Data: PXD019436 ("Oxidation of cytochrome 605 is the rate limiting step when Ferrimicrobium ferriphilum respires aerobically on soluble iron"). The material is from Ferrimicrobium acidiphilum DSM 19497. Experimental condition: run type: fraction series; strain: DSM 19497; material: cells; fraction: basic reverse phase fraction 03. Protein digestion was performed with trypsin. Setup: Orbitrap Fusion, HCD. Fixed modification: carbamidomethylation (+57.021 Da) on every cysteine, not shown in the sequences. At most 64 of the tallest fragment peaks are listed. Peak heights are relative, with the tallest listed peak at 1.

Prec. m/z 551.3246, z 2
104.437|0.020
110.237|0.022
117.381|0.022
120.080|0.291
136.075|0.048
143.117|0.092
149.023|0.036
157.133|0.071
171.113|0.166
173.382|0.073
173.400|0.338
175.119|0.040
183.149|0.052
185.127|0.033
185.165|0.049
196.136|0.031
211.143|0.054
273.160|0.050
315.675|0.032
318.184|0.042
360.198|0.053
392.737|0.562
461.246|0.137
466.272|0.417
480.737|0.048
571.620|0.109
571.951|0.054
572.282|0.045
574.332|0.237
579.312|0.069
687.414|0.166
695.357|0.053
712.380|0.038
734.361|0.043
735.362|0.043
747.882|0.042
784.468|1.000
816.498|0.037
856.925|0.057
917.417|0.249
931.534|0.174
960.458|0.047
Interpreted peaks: 175.119 y(1); 360.198 y(3); 461.246 y(4); 574.332 y(5); 687.414 y(6); 784.468 y(7); 392.737 y(7)^2; 931.534 y(8); 466.272 y(8)^2; 171.113 b(2); 318.184 b(3); 143.117 a(2); 183.149 int(PI-CO); 211.143 int(PI); 120.080 F immonium
Plausible peptides:
1) AVFPILTGQR (confident, 99%)
PTMs: none; Elemental formula: C51H84N14O13; Calculated monoisotopic mass: 1100.6342 Da; Matched intensity: 66%; Bonds covered: 7 of 9; Protein match: Mycothiol acetyltransferase (mshD2, A0A0D8FXB1); Species: Ferrimicrobium acidiphilum; Neutral mass: 1100.635 Da; Specificity: one end was not made by the enzyme